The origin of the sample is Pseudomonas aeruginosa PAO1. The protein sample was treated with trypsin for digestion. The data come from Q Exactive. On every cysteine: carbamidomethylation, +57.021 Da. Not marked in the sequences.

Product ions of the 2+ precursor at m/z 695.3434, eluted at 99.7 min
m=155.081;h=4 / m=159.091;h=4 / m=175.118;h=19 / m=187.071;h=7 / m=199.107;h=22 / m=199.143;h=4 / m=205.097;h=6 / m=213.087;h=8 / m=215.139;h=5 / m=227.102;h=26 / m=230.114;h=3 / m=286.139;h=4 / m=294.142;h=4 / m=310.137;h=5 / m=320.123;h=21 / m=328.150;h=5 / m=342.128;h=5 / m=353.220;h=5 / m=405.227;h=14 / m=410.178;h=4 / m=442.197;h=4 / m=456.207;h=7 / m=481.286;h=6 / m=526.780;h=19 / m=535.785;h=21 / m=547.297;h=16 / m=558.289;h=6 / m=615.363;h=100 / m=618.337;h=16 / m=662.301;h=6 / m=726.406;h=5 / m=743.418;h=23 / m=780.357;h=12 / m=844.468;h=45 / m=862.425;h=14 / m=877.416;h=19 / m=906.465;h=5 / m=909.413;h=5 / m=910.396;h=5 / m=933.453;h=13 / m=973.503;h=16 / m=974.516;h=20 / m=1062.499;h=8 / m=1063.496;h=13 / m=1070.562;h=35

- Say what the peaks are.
  - 175.118: y1+ +R
- 405.227: y3+ +MV
- 615.363: y5+ +PI
- 743.418: y6+ +Q
- 844.468: y7+ +T
- 973.503: y8+ +E
- 1070.562: y9+ +P
- 535.785: y9++
- 205.097: b2+ +FG
- 320.123: b3+ +D
- 526.780: y9-H2O++
- 199.107: internal PE-CO
- 213.087: internal DP
- 227.102: internal PE
- 230.114: internal TQ
- 310.137: internal PET-H2O
- 328.150: internal PET
- 342.128: internal DPE
- 456.207: internal PETQ

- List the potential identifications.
  FGDPETQPIMVR (prob. 0.99)

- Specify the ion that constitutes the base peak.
  The ion observed at m/z 615.363 is y5+. It represents the last 5 residues (PIMVR), charge 1+.